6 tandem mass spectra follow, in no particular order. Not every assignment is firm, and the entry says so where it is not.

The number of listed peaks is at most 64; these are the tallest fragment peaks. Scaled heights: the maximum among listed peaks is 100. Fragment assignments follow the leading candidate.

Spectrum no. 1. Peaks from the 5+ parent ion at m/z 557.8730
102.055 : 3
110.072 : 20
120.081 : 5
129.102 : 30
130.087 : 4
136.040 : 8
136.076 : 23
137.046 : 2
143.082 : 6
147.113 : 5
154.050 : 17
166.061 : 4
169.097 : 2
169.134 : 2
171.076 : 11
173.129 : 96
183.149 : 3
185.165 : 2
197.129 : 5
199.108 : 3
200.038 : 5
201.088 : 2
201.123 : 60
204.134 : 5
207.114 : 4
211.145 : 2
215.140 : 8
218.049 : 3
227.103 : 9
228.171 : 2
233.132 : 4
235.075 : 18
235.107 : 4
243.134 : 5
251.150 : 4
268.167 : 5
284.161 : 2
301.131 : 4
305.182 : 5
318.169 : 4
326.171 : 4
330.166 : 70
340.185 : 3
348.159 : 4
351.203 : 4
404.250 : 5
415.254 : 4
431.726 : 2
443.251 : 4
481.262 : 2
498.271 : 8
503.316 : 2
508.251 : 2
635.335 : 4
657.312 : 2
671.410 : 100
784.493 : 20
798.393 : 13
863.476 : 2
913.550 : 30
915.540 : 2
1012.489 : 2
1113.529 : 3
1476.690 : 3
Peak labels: {"y1 +K": 147.113, "y2 +G": 204.134, "y3 +F": 351.203, "y4 +F": 498.271, "y5 +H": 635.335, "y5(2+)": 318.169, "y6 +Y": 798.393, "y8 +VD": 1012.489, "y9 +T": 1113.529, "y11(2+) +AE": 657.312, "y12 +Y": 1476.690, "b2 +SM(ox)": 235.075, "b3 +L": 348.159, "y1-18": 129.102, "y1-17": 130.087, "b2-64": 171.076, "b3-64": 284.161, "E immonium": 102.055, "H immonium": 110.072, "F immonium": 120.081, "Y immonium": 136.076}
Best candidate: SM(ox)LPEVKPSSHVYAETVDYHFFGK picked at isotope +1
Certainty: secure
Protein's organism: Bacillus subtilis

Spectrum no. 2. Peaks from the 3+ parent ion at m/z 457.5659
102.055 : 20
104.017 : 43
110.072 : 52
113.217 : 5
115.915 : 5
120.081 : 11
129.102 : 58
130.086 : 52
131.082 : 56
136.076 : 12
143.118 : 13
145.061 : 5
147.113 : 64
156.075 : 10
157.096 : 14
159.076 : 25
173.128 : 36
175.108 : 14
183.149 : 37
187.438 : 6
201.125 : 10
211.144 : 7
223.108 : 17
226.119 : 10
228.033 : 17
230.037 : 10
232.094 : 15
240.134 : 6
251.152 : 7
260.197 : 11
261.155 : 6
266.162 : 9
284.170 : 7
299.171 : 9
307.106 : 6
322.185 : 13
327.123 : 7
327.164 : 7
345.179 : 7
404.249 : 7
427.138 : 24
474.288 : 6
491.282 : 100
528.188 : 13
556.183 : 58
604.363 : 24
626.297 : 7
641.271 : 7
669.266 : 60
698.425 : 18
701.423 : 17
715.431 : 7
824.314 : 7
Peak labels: {"y1 +K": 147.113, "y2 +I": 260.197, "y4 +GS": 404.249, "y5 +S": 491.282, "y6 +I": 604.363, "y7 +P": 701.423, "b3 +C[+71.0371]DH": 427.138, "b4 +E": 556.183, "b5 +L": 669.266, "y1-18": 129.102, "y1-17": 130.086, "a4": 528.188, "a5": 641.271, "int SG": 145.061, "int IS-28": 173.128, "int LP-28": 183.149, "int IS": 201.125, "int LP": 211.144, "int SGS": 232.094, "int ISGS": 345.179, "E immonium": 102.055, "H immonium": 110.072}
Best candidate: C[+71.0371]DHELPISGSIK picked at isotope +1
Certainty: probable
Protein's organism: Bacillus subtilis

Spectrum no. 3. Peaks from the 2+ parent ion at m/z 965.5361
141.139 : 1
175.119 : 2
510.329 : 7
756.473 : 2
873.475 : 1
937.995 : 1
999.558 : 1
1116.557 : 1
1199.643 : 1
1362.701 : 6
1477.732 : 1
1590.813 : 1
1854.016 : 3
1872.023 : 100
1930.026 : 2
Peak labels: {"y1 +R": 175.119, "b11": 1199.643}
Best candidate: KVYGVE(me)IVPEAIEDAKR
Certainty: outside chance
Alternatives: KVYGVEIVPE(me)AIEDAKR (outside chance); KVYGVEIVPEAIE(me)DAKR (outside chance); KVYGVEIVPEAIED(me)AKR (outside chance)
The peaks do not settle the modification site.

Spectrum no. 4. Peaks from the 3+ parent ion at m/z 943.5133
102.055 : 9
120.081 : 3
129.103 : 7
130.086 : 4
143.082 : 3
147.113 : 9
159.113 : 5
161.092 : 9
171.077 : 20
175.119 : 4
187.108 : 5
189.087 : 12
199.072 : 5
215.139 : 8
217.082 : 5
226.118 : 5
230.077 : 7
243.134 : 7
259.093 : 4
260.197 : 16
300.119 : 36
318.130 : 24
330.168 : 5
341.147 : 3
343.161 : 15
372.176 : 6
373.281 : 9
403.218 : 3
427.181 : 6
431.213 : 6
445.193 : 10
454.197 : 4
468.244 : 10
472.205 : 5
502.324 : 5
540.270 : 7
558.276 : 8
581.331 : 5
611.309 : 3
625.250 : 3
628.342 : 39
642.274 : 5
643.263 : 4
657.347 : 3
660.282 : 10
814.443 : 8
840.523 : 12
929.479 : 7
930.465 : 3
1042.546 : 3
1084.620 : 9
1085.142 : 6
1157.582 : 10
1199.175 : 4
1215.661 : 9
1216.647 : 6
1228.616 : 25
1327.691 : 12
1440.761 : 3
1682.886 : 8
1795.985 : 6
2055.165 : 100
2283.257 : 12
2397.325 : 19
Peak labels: {"y1 +K": 147.113, "y2 +L": 260.197, "y3 +I": 373.281, "y4 +E": 502.324, "y7 +PQL": 840.523, "y17": 2055.165, "y18(2+) +I": 1084.620, "y19 +D": 2283.257, "y20 +N": 2397.325, "y20(2+)": 1199.175, "b2 +TS": 189.087, "b3 +E": 318.130, "b4 +L": 431.213, "b6 +ND": 660.282, "y1-18": 129.103, "y1-17": 130.086, "b2-18": 171.077, "b3-18": 300.119, "b6-18": 642.274, "b6-17": 643.263, "a2": 161.092, "a4": 403.218, "int SE-18": 199.072, "int EL-28": 215.139, "int SE": 217.082, "int PQ": 226.118, "int ND": 230.077, "int EL": 243.134, "int SEL": 330.168, "int PEN": 341.147, "int LND": 343.161, "int PQLE": 468.244, "int ELND": 472.205, "int PQLEI": 581.331, "E immonium": 102.055, "F immonium": 120.081}
Best candidate: TSELNDIPENFIVRPYVPQLEILK picked at isotope +1
Certainty: probable
Protein's organism: Bacillus subtilis

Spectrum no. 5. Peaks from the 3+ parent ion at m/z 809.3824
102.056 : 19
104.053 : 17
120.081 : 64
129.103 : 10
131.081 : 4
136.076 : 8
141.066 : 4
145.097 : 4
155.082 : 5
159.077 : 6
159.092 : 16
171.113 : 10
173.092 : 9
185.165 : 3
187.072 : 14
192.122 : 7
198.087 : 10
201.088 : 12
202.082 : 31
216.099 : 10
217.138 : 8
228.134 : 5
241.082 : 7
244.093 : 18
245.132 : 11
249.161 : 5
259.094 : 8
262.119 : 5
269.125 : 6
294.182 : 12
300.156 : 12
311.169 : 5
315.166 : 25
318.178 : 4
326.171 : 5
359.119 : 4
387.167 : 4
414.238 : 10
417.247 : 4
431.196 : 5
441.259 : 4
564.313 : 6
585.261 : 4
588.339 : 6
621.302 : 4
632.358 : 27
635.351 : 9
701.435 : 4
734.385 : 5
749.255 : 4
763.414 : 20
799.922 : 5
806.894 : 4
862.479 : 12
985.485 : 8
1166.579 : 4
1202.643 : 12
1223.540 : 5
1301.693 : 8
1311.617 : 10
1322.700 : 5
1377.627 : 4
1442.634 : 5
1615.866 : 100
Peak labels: {"y2 +E(me)R": 318.178, "y3 +V": 417.247, "y4 +F": 564.313, "y5 +A": 635.351, "y6 +Q": 763.414, "y7 +V": 862.479, "a2": 249.161, "E immonium": 102.056, "M immonium": 104.053, "F immonium": 120.081, "Y immonium": 136.076}
Best candidate: IYDPHTYEGMEDLVQAFVE(me)R
Certainty: outside chance

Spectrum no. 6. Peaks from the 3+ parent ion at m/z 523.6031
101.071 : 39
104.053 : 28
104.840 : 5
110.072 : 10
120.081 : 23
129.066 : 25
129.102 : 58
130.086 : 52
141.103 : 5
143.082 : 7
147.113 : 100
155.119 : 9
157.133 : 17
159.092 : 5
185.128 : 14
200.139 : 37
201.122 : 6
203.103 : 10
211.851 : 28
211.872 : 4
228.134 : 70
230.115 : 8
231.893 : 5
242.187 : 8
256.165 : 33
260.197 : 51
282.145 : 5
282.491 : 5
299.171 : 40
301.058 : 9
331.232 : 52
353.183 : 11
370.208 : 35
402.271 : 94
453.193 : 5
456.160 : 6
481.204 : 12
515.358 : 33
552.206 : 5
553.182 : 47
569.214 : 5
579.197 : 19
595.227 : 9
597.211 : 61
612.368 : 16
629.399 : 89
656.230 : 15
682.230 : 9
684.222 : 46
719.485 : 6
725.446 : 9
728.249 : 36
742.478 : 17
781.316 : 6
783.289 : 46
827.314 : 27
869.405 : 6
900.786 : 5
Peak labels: {"y1 +K": 147.113, "y2 +L": 260.197, "y3 +A": 331.232, "y4 +A": 402.271, "y5 +I": 515.358, "y6 +N": 629.399, "y7 +I": 742.478, "b2 +GA": 129.066, "b3 +T": 230.115, "b6 +E(al)VD": 597.211, "b7 +M": 728.249, "b8 +V": 827.314, "y1-18": 129.102, "y1-17": 130.086, "y2-18": 242.187, "y6-17": 612.368, "y7-17": 725.446, "b6-18": 579.197, "a2": 101.071, "a6": 569.214, "int AA": 143.082, "int IA-28": 157.133, "int IA": 185.128, "int IN-28": 200.139, "int IN": 228.134, "int IAA": 256.165, "int NIA": 299.171, "int NIAA": 370.208, "M immonium": 104.053}
Best candidate: GATEVDMVINIAALK + an aluminium ion in place of three protons (+23.958 Da) (site open)
Certainty: probable
Protein's organism: Bacillus subtilis

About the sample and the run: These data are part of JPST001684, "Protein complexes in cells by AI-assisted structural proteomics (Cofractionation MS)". Sample: Bacillus subtilis subsp. subtilis str. 168. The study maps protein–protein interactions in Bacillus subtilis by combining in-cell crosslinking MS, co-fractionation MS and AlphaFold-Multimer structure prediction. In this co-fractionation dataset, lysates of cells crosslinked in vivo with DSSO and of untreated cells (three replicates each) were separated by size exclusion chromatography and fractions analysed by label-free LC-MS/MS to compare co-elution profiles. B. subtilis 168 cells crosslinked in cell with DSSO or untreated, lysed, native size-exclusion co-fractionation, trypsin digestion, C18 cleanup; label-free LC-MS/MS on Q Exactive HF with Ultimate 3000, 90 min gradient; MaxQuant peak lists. Peptides were generated by digestion with trypsin.